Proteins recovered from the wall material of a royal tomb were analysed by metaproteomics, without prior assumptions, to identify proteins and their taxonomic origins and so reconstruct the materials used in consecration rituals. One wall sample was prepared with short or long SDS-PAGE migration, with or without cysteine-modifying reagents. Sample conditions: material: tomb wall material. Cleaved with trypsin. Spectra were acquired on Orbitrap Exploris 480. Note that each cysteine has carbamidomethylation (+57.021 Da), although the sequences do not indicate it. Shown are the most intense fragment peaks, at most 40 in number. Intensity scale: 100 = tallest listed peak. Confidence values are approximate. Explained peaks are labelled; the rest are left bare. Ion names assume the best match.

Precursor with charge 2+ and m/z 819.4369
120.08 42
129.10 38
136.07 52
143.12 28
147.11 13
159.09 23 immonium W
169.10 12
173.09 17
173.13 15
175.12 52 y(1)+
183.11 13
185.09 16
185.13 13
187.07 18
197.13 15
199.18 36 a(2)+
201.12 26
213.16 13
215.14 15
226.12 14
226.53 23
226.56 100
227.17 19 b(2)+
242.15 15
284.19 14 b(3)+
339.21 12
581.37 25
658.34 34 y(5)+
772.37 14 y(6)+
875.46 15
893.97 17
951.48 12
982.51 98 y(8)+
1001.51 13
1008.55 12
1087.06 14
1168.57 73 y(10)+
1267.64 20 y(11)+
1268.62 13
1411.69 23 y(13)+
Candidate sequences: {"LLGSVGEPINPEAWR": 0.99}
Mods: none | Monoisotopic mass: 1636.8573 Da | Precursor mass error: +1.2 ppm | Bonds covered: 8 of 14 | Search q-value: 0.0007 | Residues the ladder does not order: G6-E7, P8-I9, P11-W14